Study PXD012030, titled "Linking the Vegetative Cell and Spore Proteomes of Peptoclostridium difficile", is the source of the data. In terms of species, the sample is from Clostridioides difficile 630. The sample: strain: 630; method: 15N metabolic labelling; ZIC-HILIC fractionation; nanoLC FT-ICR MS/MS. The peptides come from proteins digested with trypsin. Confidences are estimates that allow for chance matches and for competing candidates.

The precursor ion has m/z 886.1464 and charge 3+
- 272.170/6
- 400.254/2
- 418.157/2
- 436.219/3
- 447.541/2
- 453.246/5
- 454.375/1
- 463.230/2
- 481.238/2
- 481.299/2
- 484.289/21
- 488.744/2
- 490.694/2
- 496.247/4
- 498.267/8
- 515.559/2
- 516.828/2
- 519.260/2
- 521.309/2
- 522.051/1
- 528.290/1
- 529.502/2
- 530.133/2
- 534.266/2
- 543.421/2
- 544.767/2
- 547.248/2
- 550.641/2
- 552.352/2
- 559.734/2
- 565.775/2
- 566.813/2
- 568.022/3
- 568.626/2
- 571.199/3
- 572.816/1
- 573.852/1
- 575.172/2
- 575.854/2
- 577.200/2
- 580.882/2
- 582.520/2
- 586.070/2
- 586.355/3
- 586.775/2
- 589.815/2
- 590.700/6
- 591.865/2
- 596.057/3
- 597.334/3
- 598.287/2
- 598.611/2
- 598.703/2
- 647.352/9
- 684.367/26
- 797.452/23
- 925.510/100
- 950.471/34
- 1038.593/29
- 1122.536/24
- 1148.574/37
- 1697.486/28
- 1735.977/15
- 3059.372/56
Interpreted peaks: y2 (272.170); int(PINQ) (453.246); y4-NH3 (481.238); b4 (484.289); y4 (498.267); int(RVDY) (534.266); y5 (597.334); b5 (647.352); y6 (684.367); y7 (797.452); y9 (925.510); b8-H2O (950.471); y10 (1038.593); b10-H2O (1148.574)
Putative peptide: IRVDYYGTPTPINQIGAISVPEPR
Conf.: 90%
Precursor error: +5.8 ppm; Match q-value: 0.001; Protein's organism: Clostridioides difficile; Precursor neutral mass: 2655.417 Da; Order not fixed by the main ion series: I1-D4, Y6-Q14, G16-A17, P21-E22, P23-R24